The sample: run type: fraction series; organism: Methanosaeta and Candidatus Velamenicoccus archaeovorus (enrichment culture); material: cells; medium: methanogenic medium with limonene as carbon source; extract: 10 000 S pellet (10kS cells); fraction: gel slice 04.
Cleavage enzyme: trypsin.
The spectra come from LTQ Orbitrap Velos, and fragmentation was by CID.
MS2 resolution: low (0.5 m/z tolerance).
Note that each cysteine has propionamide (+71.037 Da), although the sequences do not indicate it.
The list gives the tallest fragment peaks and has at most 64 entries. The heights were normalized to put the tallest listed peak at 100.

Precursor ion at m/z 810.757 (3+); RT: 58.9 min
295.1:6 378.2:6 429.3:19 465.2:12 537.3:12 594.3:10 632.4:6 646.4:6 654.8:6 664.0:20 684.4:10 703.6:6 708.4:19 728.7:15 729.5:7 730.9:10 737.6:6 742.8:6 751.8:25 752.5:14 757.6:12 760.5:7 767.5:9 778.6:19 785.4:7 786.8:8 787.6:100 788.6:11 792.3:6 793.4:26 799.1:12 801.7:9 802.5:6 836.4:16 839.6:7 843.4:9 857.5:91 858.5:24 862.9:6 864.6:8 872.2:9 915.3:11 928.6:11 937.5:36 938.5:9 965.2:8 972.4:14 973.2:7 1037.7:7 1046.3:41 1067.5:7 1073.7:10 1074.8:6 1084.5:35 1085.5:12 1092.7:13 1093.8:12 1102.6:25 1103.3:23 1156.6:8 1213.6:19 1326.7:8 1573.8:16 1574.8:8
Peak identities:
  632.4 y5+
  760.5 y7+ +GA
  857.5 y8+ +P
  429.3 y8++
  928.6 y9+ +A
  757.6 y14++
  915.3 y17++ +TTL
  972.4 y18++ +D
  1046.3 y19++ +F
  1102.6 y20++ +I
  1073.7 b9+
  751.8 b13++
  1573.8 b14+ +A
  787.6 b14++
  836.4 b15++ +P
  839.6 y8-H2O+
  742.8 b13-H2O++
  778.6 b14-H2O++
  864.6 y16++ or b16++
  858.5 y8+ isotope
  1074.8 b9+ isotope
  1574.8 b14+ isotope
Proposed sequence: LIIFDTTLRDGEQAPGATLNER (very high)
Modified residues: none
Formula: C105H172N30O36
Monoisotopic mass: 2429.2551 Da
Explained intensity: 50%
Backbone bonds with an ion: 10 of 21
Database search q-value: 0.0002
Precursor neutral mass: 2429.249 Da
Order not shown by the fragments: T6-L8, D10-Q13, G16-A17, T18-R22